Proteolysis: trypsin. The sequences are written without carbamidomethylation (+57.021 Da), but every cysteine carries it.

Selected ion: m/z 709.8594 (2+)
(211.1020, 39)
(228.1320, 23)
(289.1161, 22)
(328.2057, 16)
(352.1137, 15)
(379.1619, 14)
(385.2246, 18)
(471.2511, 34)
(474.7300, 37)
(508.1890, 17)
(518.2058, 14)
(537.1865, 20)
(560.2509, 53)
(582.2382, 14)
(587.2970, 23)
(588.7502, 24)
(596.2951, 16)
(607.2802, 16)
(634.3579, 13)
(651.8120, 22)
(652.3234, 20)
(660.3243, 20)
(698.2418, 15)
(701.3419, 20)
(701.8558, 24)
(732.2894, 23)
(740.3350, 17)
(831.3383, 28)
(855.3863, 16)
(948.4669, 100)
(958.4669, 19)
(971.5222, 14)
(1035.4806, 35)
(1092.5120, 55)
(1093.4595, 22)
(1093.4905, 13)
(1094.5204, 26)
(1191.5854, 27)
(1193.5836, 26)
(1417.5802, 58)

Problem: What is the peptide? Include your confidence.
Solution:
1) VQVGSPGCCIITK (prob. 0.99)

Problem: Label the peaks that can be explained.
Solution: 634.3579 y5, 948.4669 y8, 474.7300 y8++, 1035.4806 y9, 1092.5120 y10, 1191.5854 y11, 596.2951 y11++, 660.3243 y12++, 228.1320 b2, 471.2511 b5, 587.2970 y11-H2O++, 651.8120 y12-NH3++, 701.3419 precursor-NH3++

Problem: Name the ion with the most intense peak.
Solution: m/z 948.4669 is assigned as y8, that is, the last 8 residues (PGCCIITK), charge 1+.

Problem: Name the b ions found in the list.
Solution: b2 and b5.